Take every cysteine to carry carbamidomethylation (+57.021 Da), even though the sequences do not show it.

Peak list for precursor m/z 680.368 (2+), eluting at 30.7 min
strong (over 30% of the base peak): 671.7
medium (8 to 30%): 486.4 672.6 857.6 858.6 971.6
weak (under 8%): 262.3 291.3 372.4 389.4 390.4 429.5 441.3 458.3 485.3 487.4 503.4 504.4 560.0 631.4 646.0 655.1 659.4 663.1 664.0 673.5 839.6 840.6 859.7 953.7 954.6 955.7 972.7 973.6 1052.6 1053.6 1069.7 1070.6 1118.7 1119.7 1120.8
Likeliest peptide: QLFNPEQLVSGK (99%)
Molecular formula: C61H98N16O19
Calculated monoisotopic mass: 1358.7194 Da
Bond coverage: 5 of 11
Neutral mass: 1358.721 Da
Order not fixed by the main ion series: Q1-L2, P5-L8, S10-K12
What each peak is: 291.3 = y3, 389.4 = b3, 390.4 = y4, 486.4 = b4-NH3 or y5-NH3, 560.0 = y10(2+), 671.7 = prec-H2O(2+), 857.6 = y8, 858.6 = y8 M+1, 971.6 = y9, 972.7 = y9 M+1, 1052.6 = b9-NH3, 1053.6 = b9-NH3 M+1, 1069.7 = b9, 1070.6 = b9 M+1, 1118.7 = y10, 1119.7 = y10 M+1

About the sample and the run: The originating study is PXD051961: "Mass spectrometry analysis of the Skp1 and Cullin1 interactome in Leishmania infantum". The sample material stems from Leishmania infantum. Sample details: material: promastigote cells; genotype: parental Cas9 T7 (untagged control); treatment: anti-myc pull-down, no bait (control); extract: anti-myc immunoprecipitate, on-bead tryptic digest. The peptides come from proteins digested with trypsin. For these measurements the instrument was LTQ Orbitrap Velos and fragmentation was done by CID. Fragment tolerance: 0.5 m/z.